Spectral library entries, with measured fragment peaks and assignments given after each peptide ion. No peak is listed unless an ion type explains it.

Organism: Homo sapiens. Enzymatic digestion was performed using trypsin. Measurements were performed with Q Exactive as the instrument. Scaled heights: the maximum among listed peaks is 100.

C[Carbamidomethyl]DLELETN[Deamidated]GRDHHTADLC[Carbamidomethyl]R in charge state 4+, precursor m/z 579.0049
<pre>
- 175.119 (35) y(1)
- 276.064 (58) b(2)
- 389.147 (28) b(3)
- 448.235 (22) y(3)
- 561.588 (22) y(14)^3+
- 634.294 (28) y(5)
- 735.353 (100) y(6)
- 777.341 (24) y(13)^2+
- 872.401 (24) y(7)
- 898.420 (24) y(15)^2+
- 1010.468 (20) y(17)-H2O^2+
- 1337.613 (32) y(11)
- 1452.643 (34) y(12)
- 1682.738 (58) y(14)
- 1778.803 (19) y(15)-NH3
- 1906.839 (73) y(16)-H2O
</pre>
P(correct): 98%

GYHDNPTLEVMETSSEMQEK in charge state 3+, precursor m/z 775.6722
<pre>
- 147.113 (8) y(1)
- 313.151 (9) int NPT
- 386.202 (17) y(3)-H2O
- 440.702 (13) b(8)-H2O^2+
- 535.254 (20) y(4)
- 587.219 (11) b(5)
- 751.333 (43) y(6)
- 785.318 (10) b(7)
- 838.365 (60) y(7)
- 898.404 (16) b(8)
- 939.407 (66) y(8)
- 1027.450 (100) b(9)
- 1068.456 (44) y(9)
- 1126.515 (80) b(10)
- 1199.486 (24) y(10)
</pre>
P(correct): 99%

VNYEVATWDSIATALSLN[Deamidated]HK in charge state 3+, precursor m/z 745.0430
<pre>
- 159.091 (29) W immonium
- 201.123 (18) int SI
- 214.118 (100) b(2)
- 284.171 (83) y(2)
- 288.134 (23) int TW
- 293.112 (21) int YE
- 377.186 (21) b(3)
- 399.199 (35) y(3)
- 581.307 (17) y(5)-H2O
- 599.311 (33) y(5)
- 712.389 (31) y(6)
- 783.444 (28) y(7)
- 937.502 (27) y(9)-H2O
- 955.524 (49) y(9)
- 1155.624 (18) y(11)
- 1270.653 (21) y(12)
</pre>
P(correct): 99%

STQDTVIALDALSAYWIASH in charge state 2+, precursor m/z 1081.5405
<pre>
- 156.076 (32) y(1)
- 159.091 (13) W immonium
- 201.122 (10) int TV
- 243.108 (20) y(2)
- 244.092 (38) int QD
- 314.144 (55) y(3)
- 427.227 (37) y(4)
- 432.172 (15) b(4)
- 515.212 (14) b(5)-H2O
- 533.221 (40) b(5)
- 613.304 (63) y(5)
- 614.271 (63) b(6)-H2O
- 632.284 (18) b(6)
- 745.364 (10) b(7)
- 776.368 (28) y(6)
- 847.405 (9) y(7)
- 934.443 (59) y(8)
- 1047.530 (12) y(9)
- 1118.572 (26) y(10)
- 1233.585 (100) y(11)
- 1346.677 (66) y(12)
- 1417.710 (75) y(13)
- 1530.790 (39) y(14)
- 1531.771 (75) b(15)-H2O
</pre>
P(correct): 99%